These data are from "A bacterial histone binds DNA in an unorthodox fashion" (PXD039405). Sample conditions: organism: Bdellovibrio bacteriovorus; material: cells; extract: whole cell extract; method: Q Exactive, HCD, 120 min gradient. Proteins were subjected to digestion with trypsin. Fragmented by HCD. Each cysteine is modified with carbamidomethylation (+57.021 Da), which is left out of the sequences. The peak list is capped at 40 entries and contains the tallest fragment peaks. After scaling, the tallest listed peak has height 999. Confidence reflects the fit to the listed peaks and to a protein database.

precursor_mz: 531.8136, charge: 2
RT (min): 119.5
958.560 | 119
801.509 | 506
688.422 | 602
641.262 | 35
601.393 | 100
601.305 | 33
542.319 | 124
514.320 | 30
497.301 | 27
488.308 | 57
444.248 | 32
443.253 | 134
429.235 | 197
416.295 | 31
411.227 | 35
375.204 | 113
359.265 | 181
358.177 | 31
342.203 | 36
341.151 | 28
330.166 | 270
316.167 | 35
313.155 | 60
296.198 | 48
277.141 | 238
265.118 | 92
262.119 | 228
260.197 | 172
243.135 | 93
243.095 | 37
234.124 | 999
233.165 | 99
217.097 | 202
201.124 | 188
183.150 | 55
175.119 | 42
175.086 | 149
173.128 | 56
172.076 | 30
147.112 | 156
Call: NFISLEVLK
Confidence in the match: confident, 99%
Mass error: +0.5 ppm
Bond coverage: 7 of 8
Protein's organism: Bdellovibrio bacteriovorus
Measured neutral mass: 1061.613 Da
Peaks accounted for: 147.112 y1; 173.128 int IS-CO; 201.124 int IS; 234.124 a2; 243.135 int LE; 260.197 y2; 262.119 b2; 330.166 int SLE; 342.203 int LEV; 358.177 b3-NH3; 359.265 y3; 375.204 b3; 429.235 int SLEV; 443.253 int ISLE; 488.308 y4; 601.393 y5; 688.422 y6; 801.509 y7